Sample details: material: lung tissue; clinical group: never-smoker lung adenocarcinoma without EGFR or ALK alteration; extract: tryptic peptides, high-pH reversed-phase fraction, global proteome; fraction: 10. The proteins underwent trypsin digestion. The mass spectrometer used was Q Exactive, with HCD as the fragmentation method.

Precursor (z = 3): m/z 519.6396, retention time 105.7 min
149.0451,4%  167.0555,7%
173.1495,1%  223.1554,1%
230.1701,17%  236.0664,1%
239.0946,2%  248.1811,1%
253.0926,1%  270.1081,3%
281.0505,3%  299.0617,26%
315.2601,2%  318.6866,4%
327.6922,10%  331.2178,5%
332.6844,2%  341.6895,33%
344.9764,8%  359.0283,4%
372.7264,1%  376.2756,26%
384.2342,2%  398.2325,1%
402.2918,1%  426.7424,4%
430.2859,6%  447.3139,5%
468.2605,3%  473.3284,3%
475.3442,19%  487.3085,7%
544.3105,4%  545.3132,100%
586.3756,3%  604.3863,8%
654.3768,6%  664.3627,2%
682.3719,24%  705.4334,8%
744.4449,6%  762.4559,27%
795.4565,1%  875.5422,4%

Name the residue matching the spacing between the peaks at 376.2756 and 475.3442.
The observed gap, 99.0686, agrees with the residue mass of valine (V), 99.0684.

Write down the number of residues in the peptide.
10 amino acid residues.

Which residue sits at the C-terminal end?
It is lysine (K).

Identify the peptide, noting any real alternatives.
[+229.1629]-TVDHLGTEVK[+229.1629] - 99%

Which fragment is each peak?
376.2756 y1 +K[+229.1629], 475.3442 y2 +V, 604.3863 y3 +E, 705.4334 y4 +T, 762.4559 y5 +G, 875.5422 y6 +L, 331.2178 b1 +[+229.1629]-T, 430.2859 b2 +V, 545.3132 b3 +D, 682.3719 b4 +H, 341.6895 b4^2, 795.4565 b5 +L, 398.2325 b5^2, 426.7424 b6^2 +G, 586.3756 y3-H2O, 744.4449 y5-H2O, 372.7264 y5-H2O^2, 664.3627 b4-H2O, 332.6844 b4-H2O^2, 468.2605 b7-H2O^2, 402.2918 a2, 654.3768 a4, 253.0926 int DH, 230.1701 cleaved tag

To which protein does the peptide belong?
Placenta-specific protein 9 (PLAC9, Q5JTB6), residues 59 to 68.